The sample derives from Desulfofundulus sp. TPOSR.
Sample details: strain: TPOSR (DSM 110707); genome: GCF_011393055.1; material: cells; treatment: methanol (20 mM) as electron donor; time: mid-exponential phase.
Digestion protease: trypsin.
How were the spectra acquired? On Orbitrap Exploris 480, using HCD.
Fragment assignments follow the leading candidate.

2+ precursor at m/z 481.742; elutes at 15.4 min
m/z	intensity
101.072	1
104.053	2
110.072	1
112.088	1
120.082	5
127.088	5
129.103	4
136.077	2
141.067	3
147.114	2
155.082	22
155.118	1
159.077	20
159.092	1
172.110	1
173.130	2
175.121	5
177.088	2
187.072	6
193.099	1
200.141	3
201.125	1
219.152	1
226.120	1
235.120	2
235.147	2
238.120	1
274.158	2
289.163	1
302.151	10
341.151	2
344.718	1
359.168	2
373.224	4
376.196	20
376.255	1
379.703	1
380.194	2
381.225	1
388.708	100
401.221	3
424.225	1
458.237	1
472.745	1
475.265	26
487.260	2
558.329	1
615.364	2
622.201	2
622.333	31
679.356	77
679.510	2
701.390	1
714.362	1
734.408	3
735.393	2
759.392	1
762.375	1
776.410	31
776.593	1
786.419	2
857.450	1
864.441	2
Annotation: 175.12 -> y1, 289.16 -> y2, 376.20 -> y3, 475.27 -> y4, 622.33 -> y5, 679.36 -> y6, 776.41 -> y7, 388.71 -> y7^2, 424.23 -> y8^2, 187.07 -> b2, 341.15 -> b4, 359.17 -> y3-NH3, 458.24 -> y4-NH3, 379.70 -> y7-H2O^2, 380.19 -> y7-NH3^2, 159.08 -> a2, 127.09 -> internal PG-CO, 155.08 -> internal PG, 226.12 -> internal APG, 302.15 -> internal PGF, 401.22 -> internal PGFV, 112.09 -> R-NH3 immonium, 120.08 -> F immonium
Call: DAPGFVSNR 0.99
Mods: none | Elemental formula: C41H63N13O14 | Monoisotopic mass: 961.4617 Da | Intensity explained: 84% | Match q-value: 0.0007 | Observed mass: 961.469 Da